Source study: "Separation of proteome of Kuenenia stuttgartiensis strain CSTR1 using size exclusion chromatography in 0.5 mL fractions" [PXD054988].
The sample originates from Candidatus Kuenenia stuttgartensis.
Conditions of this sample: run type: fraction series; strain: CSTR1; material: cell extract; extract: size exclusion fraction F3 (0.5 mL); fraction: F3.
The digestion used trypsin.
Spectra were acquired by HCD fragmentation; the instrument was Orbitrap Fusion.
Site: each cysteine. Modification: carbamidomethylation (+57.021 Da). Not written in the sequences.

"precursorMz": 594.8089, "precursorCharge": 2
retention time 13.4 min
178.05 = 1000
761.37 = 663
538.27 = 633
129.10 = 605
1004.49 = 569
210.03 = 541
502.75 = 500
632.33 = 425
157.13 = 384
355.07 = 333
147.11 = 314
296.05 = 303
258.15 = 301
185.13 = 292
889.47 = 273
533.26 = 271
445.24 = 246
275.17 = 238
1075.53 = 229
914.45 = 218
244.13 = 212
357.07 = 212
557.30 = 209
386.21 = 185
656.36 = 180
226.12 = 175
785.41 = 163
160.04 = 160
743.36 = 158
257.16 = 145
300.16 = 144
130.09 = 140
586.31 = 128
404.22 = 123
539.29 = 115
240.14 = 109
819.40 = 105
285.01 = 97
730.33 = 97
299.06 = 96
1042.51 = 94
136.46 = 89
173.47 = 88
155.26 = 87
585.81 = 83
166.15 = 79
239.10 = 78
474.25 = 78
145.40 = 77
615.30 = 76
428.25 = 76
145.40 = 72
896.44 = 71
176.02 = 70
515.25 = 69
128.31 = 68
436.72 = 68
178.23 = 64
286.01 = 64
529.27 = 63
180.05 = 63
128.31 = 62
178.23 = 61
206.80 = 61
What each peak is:
* 129.10 = y1-H2O+
* 130.09 = y1-NH3+
* 147.11 = y1+
* 157.13 = a2+
* 185.13 = b2+
* 244.13 = DK internal
* 257.16 = y2-H2O+
* 258.15 = y2-NH3+
* 275.17 = y2+
* 300.16 = b3+
* 386.21 = y3-H2O+
* 404.22 = y3+
* 428.25 = b4+
* 436.72 = y7-NH3++
* 445.24 = y7++
* 502.75 = y8++
* 515.25 = y4-H2O+
* 529.27 = y9-H2O++
* 533.26 = y4+
* 538.27 = y9++
* 539.29 = b5-H2O+
* 557.30 = b5+
* 585.81 = precursor-H2O++
* 615.30 = y5-NH3+
* 632.33 = y5+
* 656.36 = b6+
* 743.36 = y6-H2O+
* 761.37 = y6+
* 785.41 = b7+
* 889.47 = y7+
* 896.44 = b8-H2O+
* 914.45 = b8+
* 1004.49 = y8+
* 1042.51 = b9+
* 1075.53 = y9+
Sequences that fit: {"LADKEVEEQK": "confident, 99%"}
Modifications: none; Elemental formula: C50H85N13O20; Matched intensity: 65%; Backbone bonds with an ion: 9 of 9; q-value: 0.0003; Protein: SPFH domain / Band 7 family protein (KsCSTR_06150, Q1PZW6); Protein positions: 218-227; Taxon: Kuenenia stuttgartiensis